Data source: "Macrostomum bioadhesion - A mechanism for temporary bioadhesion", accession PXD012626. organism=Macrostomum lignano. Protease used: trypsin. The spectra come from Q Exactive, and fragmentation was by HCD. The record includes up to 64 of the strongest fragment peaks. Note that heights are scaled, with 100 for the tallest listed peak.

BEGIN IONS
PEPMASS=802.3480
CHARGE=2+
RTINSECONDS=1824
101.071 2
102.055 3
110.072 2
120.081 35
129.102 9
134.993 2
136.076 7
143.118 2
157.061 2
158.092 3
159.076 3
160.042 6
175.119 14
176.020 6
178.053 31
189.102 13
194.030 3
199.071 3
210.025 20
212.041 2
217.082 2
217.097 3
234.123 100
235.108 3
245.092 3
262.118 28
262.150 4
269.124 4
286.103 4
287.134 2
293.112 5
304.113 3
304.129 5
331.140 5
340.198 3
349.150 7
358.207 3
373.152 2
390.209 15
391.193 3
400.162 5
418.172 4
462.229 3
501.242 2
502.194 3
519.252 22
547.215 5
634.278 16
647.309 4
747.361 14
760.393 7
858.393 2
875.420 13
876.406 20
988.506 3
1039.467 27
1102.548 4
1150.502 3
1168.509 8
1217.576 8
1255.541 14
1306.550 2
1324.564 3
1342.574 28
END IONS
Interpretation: (cam)-GFSSEYEIDEGASR [medium, 65%]
Fragment annotation: 102.055 is imm(E); 120.081 is imm(F); 136.076 is imm(Y); 158.092 is y1-NH3; 159.076 is int(AS); 175.119 is y1; 199.071 is int(SE-H2O); 217.082 is int(SE); 217.097 is int(FS-H2O); 234.123 is a2; 235.108 is int(FS); 262.118 is b2; 262.150 is y2; 286.103 is int(SSE-H2O); 293.112 is int(EY); 304.113 is int(SSE); 331.140 is b3-H2O; 349.150 is b3; 390.209 is y4; 418.172 is b4-H2O; 501.242 is y5-H2O; 519.252 is y5; 547.215 is b5-H2O; 634.278 is y6; 747.361 is y7; 858.393 is y8-H2O; 876.406 is y8; 1039.467 is y9; 1150.502 is y10-H2O; 1168.509 is y10; 1255.541 is y11; 1324.564 is y12-H2O; 1342.574 is y12